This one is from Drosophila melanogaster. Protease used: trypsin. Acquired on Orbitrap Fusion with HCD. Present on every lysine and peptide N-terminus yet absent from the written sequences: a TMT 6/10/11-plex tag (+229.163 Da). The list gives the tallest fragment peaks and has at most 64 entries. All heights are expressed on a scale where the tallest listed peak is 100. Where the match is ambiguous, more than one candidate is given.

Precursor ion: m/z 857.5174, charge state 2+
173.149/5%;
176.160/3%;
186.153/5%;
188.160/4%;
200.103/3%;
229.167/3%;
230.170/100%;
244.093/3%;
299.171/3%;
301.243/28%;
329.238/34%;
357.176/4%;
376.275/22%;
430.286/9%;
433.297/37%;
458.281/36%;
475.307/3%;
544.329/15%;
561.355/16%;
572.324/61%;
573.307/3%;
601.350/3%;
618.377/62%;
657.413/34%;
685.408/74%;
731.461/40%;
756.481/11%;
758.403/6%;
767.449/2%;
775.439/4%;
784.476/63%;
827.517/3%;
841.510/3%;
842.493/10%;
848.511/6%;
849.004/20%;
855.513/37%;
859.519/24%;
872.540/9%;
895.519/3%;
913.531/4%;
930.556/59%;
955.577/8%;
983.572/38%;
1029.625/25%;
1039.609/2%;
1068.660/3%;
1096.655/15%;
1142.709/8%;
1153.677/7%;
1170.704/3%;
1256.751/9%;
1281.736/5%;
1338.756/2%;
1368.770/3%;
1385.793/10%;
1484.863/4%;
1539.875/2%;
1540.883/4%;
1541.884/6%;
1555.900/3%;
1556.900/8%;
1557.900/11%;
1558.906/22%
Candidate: VENLVAQLGQGK 99%
Modified residues: only the fixed ones | Mass error: +0.7 ppm | Matched intensity: 89% | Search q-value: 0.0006 | Protein's organism: Drosophila melanogaster
Annotated peaks:
* 230.170 = intact tag
* 685.408 = b4+
* 784.476 = b5+
* 618.377 = y4+
* 572.324 = b3+
* 930.556 = y7+
* 731.461 = y5+
* 983.572 = b7+
* 855.513 = b6+
* 433.297 = y2+
* 458.281 = b2+
* 329.238 = b1+
* 657.413 = a4+
* 301.243 = a1+
* 1029.625 = y8+
* 859.519 = y6+
* 376.275 = y1+
* 849.004 = precursor-NH3++
* 561.355 = y3+
* 1096.655 = b8+
* 544.329 = a3+
* 756.481 = a5+
* 842.493 = y6-NH3+
* 1385.793 = y11+
* 430.286 = a2+
* 1256.751 = y10+
* 1142.709 = y9+
* 955.577 = a7+
* 1153.677 = b9+
* 848.511 = precursor-H2O++
* 1281.736 = b10+
* 357.176 = int. ENL
* 913.531 = y7-NH3+
* 299.171 = int. VAQ
* 827.517 = a6+
* 244.093 = int. EN
* 1368.770 = y11-NH3+
* 601.350 = y4-NH3+
* 200.103 = int. AQ
* 1068.660 = a8+
* 1338.756 = b11+
* 767.449 = b5-NH3+